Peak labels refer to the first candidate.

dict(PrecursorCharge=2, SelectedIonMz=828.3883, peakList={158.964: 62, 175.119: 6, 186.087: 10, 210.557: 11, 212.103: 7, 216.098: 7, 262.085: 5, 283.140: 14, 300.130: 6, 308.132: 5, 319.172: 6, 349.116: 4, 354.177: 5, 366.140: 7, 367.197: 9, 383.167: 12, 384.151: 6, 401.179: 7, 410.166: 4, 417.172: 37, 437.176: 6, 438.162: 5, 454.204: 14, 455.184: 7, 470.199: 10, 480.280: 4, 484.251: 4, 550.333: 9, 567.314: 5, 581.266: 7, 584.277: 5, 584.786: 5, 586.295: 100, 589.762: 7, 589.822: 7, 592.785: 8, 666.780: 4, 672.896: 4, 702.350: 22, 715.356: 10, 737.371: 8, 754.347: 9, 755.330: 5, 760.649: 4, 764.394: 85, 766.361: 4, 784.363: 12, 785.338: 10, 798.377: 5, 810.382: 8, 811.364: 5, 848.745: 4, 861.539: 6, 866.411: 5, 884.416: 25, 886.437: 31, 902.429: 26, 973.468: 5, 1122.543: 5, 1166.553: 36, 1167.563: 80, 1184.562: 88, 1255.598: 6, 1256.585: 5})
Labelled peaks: y1 = 175.12 | b2 = 186.09 | internal-APN = 283.14 | b3 = 300.13 | y3 = 319.17 | internal-APNA = 354.18 | b4-H2O = 383.17 | b4-NH3 = 384.15 | b4 = 401.18 | b5-H2O = 454.20 | b5-NH3 = 455.18 | y12-NH3(2+) = 584.28 | y12(2+) = 592.79 | y7 = 702.35 | b8 = 754.35 | y16-NH3(2+) = 784.36 | y9-H2O = 884.42 | y9 = 902.43 | y10 = 973.47 | y12-H2O = 1166.55 | y12 = 1184.56 | y13 = 1255.60
Peptide: ANNTAPNAP[+15.9949]SNPATGSR
How sure: moderate, 70%
Neutral mass: 1654.762 Da

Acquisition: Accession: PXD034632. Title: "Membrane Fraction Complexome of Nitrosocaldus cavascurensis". The sample under study is from Candidatus Nitrosocaldus cavascurensis. The study investigates the subunit composition of the archaeal ammonia monooxygenase (AMO) complex using blue-native PAGE complexome profiling of membrane protein complexes. This dataset covers the thermophilic ammonia-oxidizing archaeon Nitrosocaldus cavascurensis, grown as a bioreactor batch culture; selected gel bands from one membrane preparation were analysed by mass spectrometry. The sample: material: cell membrane fraction; medium: freshwater medium with 1 mM ammonium chloride and 1 mM pyruvate; setting: bioreactor batch culture at 68 °C, pH 7.0; extract: n-dodecyl-beta-D-maltoside solubilized membrane proteins, blue-native PAGE gel bands. Proteins were subjected to digestion with trypsin. Instrument = Q Exactive HF. Peaks come from MaxQuant's processed lists, in which most multiply charged fragments are given as 1+.